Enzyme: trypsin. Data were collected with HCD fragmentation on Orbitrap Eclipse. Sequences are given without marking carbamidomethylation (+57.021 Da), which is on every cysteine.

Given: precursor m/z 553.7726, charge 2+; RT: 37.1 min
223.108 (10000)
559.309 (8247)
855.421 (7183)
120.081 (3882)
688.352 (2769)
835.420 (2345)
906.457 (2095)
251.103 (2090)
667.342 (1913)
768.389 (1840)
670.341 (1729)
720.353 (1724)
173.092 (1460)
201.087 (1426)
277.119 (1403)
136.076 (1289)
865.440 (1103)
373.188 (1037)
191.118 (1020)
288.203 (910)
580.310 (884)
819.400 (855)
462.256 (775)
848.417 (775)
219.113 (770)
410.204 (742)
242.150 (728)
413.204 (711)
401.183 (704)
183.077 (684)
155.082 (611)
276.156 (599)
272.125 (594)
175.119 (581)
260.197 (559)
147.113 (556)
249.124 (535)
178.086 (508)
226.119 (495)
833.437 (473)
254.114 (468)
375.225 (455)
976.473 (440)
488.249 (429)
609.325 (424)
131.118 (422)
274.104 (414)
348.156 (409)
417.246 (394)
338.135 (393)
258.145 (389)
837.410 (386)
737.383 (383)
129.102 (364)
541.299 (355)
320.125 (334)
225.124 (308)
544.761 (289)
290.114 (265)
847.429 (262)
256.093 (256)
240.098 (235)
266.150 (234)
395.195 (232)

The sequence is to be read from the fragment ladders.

In neutral form, the 2+ precursor at m/z 553.7726 has a mass of 1105.531 Da.

y series from the C-terminal end, starting value H2O + H+ (19.018):
y1 147.113: +128.095 = K
y2 276.156: +129.043 = E
y3 375.225: +99.069 = V
y4 462.256: +87.031 = S
y5 559.309: +97.053 = P
y6 688.352: +129.043 = E
y7 835.420: +147.068 = F
y8 906.457: +71.037 = A
Gap between the last y ion and the whole peptide (MH+): 200.08 = possibly A + E

The b ladder begins at 1.007 (a proton) and is read from the N-terminus:
b2 201.087: +200.080 = possibly A + E
b3 272.125: +71.038 = A

Result: <gap 200.080>AFEPSVEK, incomplete where a mass is shown.

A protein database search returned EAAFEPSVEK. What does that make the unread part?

EA weighs 200.080, for the gap of 200.080.
Total: 1105.529 Da calculated, 1105.531 Da from the precursor.

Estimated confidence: high, 99%
Marked peaks:
y5: 559.309
immonium F: 120.081
y6: 688.352
y7: 835.420
y8: 906.457
y6-H2O: 670.341
a2: 173.092
b2: 201.087
y4: 462.256
int(EPSV): 413.204
b4-H2O: 401.183
b2-H2O: 183.077
y2: 276.156
b3: 272.125
y1: 147.113
b3-H2O: 254.114
y3: 375.225
int(AFE): 348.156
y2-H2O: 258.145
y1-H2O: 129.102
y5-H2O: 541.299
Likely also present: SYSTSYELR, charge 2, m/z 553.26; its peaks: y1 175.119, b2 251.103, y2 288.203, b3 338.135, y3 417.246, y4 580.310, y5 667.342, y6 768.389, y7 855.421